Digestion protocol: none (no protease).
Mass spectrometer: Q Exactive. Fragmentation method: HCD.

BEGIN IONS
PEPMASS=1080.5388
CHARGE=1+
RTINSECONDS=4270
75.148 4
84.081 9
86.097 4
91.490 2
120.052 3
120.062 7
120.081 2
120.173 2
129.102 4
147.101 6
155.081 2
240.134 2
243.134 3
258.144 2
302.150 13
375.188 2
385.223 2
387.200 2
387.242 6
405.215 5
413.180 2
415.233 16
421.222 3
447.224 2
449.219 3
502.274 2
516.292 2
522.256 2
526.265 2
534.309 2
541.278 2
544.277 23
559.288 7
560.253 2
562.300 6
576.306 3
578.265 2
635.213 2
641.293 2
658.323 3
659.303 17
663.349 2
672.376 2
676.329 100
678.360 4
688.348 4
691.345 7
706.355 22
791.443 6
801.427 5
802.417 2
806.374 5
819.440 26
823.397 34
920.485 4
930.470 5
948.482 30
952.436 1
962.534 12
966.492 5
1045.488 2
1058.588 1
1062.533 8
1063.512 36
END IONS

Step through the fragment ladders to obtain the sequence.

In neutral form, the 1+ precursor at m/z 1080.5388 has a mass of 1079.532 Da.

y-ion ladder, read starting at the C-terminus, from H2O plus a proton (19.018):
y 375.188: +356.170 = unidentified residues
y 522.256: +147.068 = F
y 676.329: +154.073 = a gap (could be G + P, in either order)
y 823.397: +147.068 = F
y 952.436: +129.039 = E
Between the last y ion and the whole peptide (MH+): 128.10 = K

b series, reading in from the N-terminus, initial value a proton (1.007):
b2 258.144: +257.137 = a gap (could be E + K, or R + T, in either order)
b3 405.215: +147.071 = F
b5 559.288: +154.073 = a gap (could be G + P, in either order)
b6 706.355: +147.067 = F
b7 819.440: +113.085 = L/I
b8 948.482: +129.042 = E
Difference between MH+ less water and the last b ion: 114.05 = N

What the steps support is KEF<gap 154.073>FLEN; they leave the rest open. L is written for L/I.

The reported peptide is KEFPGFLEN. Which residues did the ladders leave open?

PG weighs 154.074, for the gap of 154.073.
Calculated mass 1079.529 Da; observed 1079.532 Da.

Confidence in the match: secure, 99%
Annotation: 676.33 = y6; 1063.51 = prec-NH3; 823.40 = y7; 948.48 = b8; 819.44 = b7; 544.28 = int(PGFLE); 706.36 = b6; 659.30 = y6-NH3; 415.23 = int(PGFL); 302.15 = int(FPG); 84.08 = K-NH3 immonium; 1062.53 = prec-H2O; 559.29 = b5; 791.44 = a7; 405.22 = b3; 801.43 = b7-H2O; 806.37 = y7-NH3; 930.47 = b8-H2O; 920.49 = a8; 86.10 = L/I immonium; 678.36 = a6; 688.35 = b6-H2O; 658.32 = y6-H2O; 449.22 = int(FPGF); 243.13 = int(LE); 541.28 = b5-H2O; 120.08 = F immonium; 375.19 = y3; 155.08 = int(PG); 802.42 = b7-NH3; 258.14 = b2; 447.22 = int(GFLE); 522.26 = y4; 952.44 = y8